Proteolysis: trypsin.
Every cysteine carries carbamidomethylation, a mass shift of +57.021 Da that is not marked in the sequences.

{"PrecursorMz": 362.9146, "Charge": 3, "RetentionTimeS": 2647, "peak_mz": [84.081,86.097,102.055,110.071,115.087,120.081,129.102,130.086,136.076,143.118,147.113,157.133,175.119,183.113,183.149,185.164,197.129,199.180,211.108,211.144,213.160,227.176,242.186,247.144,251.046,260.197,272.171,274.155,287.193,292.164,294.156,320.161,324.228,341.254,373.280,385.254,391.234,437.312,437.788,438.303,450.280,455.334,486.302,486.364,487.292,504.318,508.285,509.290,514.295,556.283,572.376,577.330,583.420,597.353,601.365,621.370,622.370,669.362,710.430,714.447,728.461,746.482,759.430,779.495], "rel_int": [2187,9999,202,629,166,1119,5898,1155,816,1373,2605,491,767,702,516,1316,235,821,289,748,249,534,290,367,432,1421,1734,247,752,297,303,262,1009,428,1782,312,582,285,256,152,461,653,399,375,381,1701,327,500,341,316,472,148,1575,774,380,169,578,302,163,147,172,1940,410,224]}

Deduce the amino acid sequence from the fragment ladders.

With m/z 362.9146 and charge 3+, the precursor has a neutral mass of 1085.722 Da.

y series, C-terminal residue first, counted from water plus a proton (19.018):
y1 147.113: +128.095 = K
y2 260.197: +113.084 = L/I
y3 373.280: +113.083 = L/I
y4 486.364: +113.084 = L/I
y5 583.420: +97.056 = P
y6 746.482: +163.062 = Y
From the last y ion to the whole peptide (MH+): 340.25 = an unread stretch

b series from the N-terminal end, starting value H+ (1.007):
b2 213.160: +212.153 = tentatively L/I + V, order unknown
b3 341.254: +128.094 = K
b4 504.318: +163.064 = Y
b5 601.365: +97.047 = P
b6 714.447: +113.082 = L/I
Remaining mass between the last b ion and MH+ - H2O: 354.27 = an unread stretch

What the steps support is (212.153 Da)KYPLLLK; they leave the rest open. Read L as L or I.

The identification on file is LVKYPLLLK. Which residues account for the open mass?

LV accounts for the 212.153 gap (calc. 212.152).
Total: 1085.721 Da calculated, 1085.722 Da from the precursor.

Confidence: almost certain
Fragment ions:
84.081,immonium K-17
86.097,immonium L/I
129.102,y(1)-18
130.086,y(1)-17
136.076,immonium Y
147.113,y(1)
183.149,internal PL-28
185.164,a(2)
199.180,internal LL-28
211.144,internal PL
213.160,b(2)
227.176,internal LL
242.186,y(2)-18
260.197,y(2)
292.164,internal KY
324.228,b(3)-17
341.254,b(3)
373.280,y(3)
391.234,internal VKY
437.312,internal PLLL
437.788,y(7)^2
486.302,b(4)-18
486.364,y(4)
487.292,b(4)-17
504.318,b(4)
583.420,y(5)
601.365,b(5)
714.447,b(6)
746.482,y(6)